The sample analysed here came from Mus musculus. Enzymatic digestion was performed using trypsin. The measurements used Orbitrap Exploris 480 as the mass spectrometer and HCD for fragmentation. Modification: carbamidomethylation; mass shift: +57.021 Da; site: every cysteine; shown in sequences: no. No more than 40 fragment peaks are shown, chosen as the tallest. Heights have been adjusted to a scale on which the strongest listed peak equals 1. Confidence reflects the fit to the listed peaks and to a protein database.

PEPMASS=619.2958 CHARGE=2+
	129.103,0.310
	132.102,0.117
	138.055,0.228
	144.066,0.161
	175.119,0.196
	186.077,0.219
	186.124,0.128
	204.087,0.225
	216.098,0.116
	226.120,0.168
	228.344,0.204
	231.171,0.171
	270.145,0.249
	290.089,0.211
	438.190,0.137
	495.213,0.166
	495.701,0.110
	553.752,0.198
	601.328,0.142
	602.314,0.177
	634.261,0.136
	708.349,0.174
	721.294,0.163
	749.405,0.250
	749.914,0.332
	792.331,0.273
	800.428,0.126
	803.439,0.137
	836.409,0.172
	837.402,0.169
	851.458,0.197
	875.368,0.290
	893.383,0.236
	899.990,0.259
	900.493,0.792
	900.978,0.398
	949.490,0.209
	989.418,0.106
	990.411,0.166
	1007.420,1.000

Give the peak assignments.
132.10 = y(1), 226.12 = b(2)-NH3, 231.17 = y(2), 438.19 = b(9)-H2O^2, 495.21 = b(10)-H2O^2, 495.70 = b(10)-NH3^2, 553.75 = b(11)^2, 634.26 = b(6), 721.29 = b(7), 792.33 = b(8), 875.37 = b(9)-H2O, 893.38 = b(9), 989.42 = b(10)-H2O, 1007.42 = b(10)

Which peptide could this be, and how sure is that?
- NKGCSSSATNVL 0.99